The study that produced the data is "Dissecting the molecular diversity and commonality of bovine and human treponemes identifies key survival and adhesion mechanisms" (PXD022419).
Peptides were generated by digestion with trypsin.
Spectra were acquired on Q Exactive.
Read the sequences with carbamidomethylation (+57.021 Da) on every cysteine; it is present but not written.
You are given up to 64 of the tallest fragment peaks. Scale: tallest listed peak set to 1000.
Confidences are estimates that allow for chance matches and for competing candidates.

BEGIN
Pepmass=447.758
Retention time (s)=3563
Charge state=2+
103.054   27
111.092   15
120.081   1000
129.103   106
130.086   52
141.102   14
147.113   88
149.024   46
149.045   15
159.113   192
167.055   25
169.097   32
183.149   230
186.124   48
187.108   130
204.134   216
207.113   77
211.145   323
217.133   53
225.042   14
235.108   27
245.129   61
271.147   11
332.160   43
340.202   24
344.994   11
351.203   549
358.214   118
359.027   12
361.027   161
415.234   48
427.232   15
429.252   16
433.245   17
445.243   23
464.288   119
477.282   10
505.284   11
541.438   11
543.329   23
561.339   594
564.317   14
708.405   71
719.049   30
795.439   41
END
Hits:
* VSFPLFGK: very strong
Modified residues: none | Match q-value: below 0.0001 | Observed mass: 893.501 Da
Peaks accounted for: 147.11 = y1+ | 204.13 = y2+ | 351.20 = y3+ | 464.29 = y4+ | 561.34 = y5+ | 708.41 = y6+ | 795.44 = y7+ | 187.11 = b2+ | 129.10 = y1-H2O+ | 130.09 = y1-NH3+ | 186.12 = y2-H2O+ | 169.10 = b2-H2O+ | 159.11 = a2+ | 183.15 = internal PL-CO | 207.11 = internal SF-CO | 211.15 = internal PL | 217.13 = internal FP-CO | 235.11 = internal SF | 245.13 = internal FP | 332.16 = internal SFP | 358.21 = internal FPL | 415.23 = internal PLFG | 445.24 = internal SFPL | 505.28 = internal FPLF | 120.08 = imm(F)